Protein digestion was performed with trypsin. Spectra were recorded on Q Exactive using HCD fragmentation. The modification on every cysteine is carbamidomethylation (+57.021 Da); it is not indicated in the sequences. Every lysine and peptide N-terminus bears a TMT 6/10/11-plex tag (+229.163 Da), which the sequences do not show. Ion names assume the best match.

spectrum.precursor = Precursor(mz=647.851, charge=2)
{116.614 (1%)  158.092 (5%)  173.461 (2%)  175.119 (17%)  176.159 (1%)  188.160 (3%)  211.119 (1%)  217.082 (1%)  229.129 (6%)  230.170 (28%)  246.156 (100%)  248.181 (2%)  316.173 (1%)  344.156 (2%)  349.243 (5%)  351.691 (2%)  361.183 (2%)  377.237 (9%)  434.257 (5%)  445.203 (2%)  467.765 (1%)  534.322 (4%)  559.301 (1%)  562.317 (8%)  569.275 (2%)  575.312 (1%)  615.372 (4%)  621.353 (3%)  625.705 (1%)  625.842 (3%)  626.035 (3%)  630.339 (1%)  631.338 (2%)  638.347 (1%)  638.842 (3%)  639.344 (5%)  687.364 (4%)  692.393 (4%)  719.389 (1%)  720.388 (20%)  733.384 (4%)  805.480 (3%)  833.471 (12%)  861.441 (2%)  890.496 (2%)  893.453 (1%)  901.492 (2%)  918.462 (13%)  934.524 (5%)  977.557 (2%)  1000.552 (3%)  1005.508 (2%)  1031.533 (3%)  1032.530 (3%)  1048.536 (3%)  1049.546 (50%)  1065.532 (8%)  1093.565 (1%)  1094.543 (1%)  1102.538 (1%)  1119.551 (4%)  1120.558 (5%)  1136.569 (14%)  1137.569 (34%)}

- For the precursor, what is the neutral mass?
  1293.687 Da, which is the difference m/z − 1.00728 multiplied by 2.

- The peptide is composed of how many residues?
  Its length is 10 residues.

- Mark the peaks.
  y1-NH3: 158.09
y1: 175.12
internal-TD: 217.08
y2-NH3: 229.13
intact tag: 230.17
y2: 246.16
y3-NH3: 344.16
a1: 349.24
y3: 361.18
b1: 377.24
b2: 434.26
y4-NH3: 445.20
a3: 534.32
b3: 562.32
y5: 575.31
b4-H2O: 631.34
precursor-H2O 2+: 638.84
a5: 692.39
b5: 720.39
y7: 733.38
a6: 805.48
b6: 833.47
y8: 861.44
y9: 918.46
b7: 934.52
b8-H2O: 1031.53
b8-H2O isotope: 1032.53
b8: 1049.55

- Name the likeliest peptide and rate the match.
  FGQSALTDAR, near certain, 99%